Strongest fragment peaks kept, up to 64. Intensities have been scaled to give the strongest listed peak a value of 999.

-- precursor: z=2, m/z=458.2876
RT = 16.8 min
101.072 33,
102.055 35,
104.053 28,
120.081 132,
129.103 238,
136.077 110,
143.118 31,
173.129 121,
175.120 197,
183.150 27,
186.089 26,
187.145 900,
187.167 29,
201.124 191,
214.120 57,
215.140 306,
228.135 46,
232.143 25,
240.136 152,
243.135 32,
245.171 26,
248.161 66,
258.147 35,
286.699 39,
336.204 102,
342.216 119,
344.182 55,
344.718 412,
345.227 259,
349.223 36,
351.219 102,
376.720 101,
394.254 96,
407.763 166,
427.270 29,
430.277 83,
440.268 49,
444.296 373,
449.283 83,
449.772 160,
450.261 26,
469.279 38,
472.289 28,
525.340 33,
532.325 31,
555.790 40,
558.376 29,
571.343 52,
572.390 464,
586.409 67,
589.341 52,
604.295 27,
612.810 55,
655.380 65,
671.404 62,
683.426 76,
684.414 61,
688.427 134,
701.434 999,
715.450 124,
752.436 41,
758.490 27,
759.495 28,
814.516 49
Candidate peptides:
* TLEKVGLR (99%)
Modified residues: none; Theoretical neutral mass: 914.5549 Da; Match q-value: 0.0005; Taxon: Acididesulfobacillus acetoxydans; Observed mass: 914.561 Da; Order not fixed by the main ion series: G6-L7
Ions assigned:
175.12: y1
345.23: y3
444.30: y4
572.39: y5
286.70: y5^2
701.43: y6
351.22: y6^2
814.52: y7
407.76: y7^2
215.14: b2
344.18: b3
571.34: b5
427.27: y4-17
683.43: y6-18
684.41: y6-17
342.22: y6-18^2
187.15: a2
449.28: p-18^2
449.77: p-17^2
240.14: int(EK-18)
243.14: int(LE)
258.15: int(EK)
102.06: imm(E)

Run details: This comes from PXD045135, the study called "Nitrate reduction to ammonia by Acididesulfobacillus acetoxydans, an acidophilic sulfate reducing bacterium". Species: Acididesulfobacillus acetoxydans. Recorded for this sample: strain: DSM 29876; material: cells; medium: anoxic basal medium with glycerol and yeast extract; time: mid-exponential phase; treatment: sulfate as electron acceptor (20 mM sulfate). The protein sample was treated with trypsin for digestion. Recorded with HCD fragmentation (instrument: Orbitrap Exploris 480).